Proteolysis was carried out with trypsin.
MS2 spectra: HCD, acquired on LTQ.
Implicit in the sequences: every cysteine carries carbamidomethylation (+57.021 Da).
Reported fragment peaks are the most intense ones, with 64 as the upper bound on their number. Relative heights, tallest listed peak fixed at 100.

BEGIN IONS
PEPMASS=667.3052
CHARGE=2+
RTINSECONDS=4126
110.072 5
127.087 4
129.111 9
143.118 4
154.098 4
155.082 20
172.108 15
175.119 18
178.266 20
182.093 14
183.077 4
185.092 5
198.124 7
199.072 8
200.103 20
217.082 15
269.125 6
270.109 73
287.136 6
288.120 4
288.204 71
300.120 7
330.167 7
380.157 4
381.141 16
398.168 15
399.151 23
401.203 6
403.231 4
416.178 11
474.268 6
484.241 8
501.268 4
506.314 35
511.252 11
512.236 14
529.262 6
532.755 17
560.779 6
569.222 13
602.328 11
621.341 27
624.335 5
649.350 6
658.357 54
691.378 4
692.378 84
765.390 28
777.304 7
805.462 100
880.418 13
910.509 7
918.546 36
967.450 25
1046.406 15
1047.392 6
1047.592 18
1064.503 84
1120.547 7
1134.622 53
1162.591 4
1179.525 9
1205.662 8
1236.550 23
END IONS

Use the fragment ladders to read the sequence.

Precursor m/z 667.3052 at 2+ works out to 1332.596 Da neutral mass.

The y ions, taken from the C-terminus, build up from water plus a proton (19.018):
y1 175.119: +156.101 = R
y2 288.204: +113.085 = L/I
y3 403.231: +115.027 = D
y4 474.268: +71.037 = A
y5 602.328: +128.060 = Q
y6 765.390: +163.062 = Y
y7 880.418: +115.028 = D
y8 967.450: +87.032 = S
y9 1064.503: +97.053 = P
y10 1179.525: +115.022 = D
y11 1236.550: +57.025 = G
How far from the last y ion to MH+? 97.05 = P

b ladder (N-terminus first), start = proton (1.007):
b2 155.082: +154.075 = a gap that fits G + P (order open)
b3 270.109: +115.027 = D
b 569.222: +299.113 = a stretch that the mass alone does not identify
b 1046.406: +477.184 = a stretch that the mass alone does not identify
Going from the last b ion to the whole peptide (MH+ minus water): 269.19 = a gap that fits L/I + R (order open)

The peptide comes out as PGDPSDYQADIR, calculated mass 1332.595 Da. Caveat: nothing in these steps tells L from I.

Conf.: firm
Ions assigned:
a2 127.087
b2 155.082
y1 175.119
b3 270.109
y2 288.204
DPS internal 300.120
y3 403.231
y4 474.268
y9^2+ 532.755
b6 569.222
y5 602.328
y6 765.390
y7 880.418
y8 967.450
b10 1046.406
y9 1064.503
y10 1179.525
y11 1236.550